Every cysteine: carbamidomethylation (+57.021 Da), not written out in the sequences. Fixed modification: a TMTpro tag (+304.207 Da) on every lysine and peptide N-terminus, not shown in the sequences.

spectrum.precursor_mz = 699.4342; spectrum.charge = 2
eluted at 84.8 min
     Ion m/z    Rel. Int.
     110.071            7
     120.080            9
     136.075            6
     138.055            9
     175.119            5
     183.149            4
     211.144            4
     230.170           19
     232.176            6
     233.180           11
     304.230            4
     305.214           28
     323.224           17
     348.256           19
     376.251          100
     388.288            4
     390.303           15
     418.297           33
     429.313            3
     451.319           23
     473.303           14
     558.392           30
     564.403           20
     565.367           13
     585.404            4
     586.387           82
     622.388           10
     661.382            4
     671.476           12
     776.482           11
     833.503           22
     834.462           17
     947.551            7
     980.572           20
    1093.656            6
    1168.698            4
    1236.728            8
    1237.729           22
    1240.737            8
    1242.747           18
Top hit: LFGPDLK
Assignment confidence: 95%
Other possibilities: -
Mods: only the fixed ones
Elemental formula: C54[13C]14H110N10[15N]4O16
Calculated monoisotopic mass: 1396.8575 Da
Cleavages seen: 5 of 6
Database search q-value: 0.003
Taxon: Homo sapiens
Neutral mass: 1396.854 Da
Assigned peaks:
* 418.297 = b1
* 305.214 = cleaved tag
* 451.319 = y1
* 833.503 = y5
* 564.403 = y2
* 980.572 = y6
* 834.462 = b5
* 390.303 = a1
* 565.367 = b2
* 776.482 = y4
* 622.388 = b3
* 120.080 = F immonium
* 947.551 = b6

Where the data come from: The origin of the sample is Homo sapiens. The digesting enzyme was trypsin. Fragmentation by HCD; spectra measured on Orbitrap Exploris 480.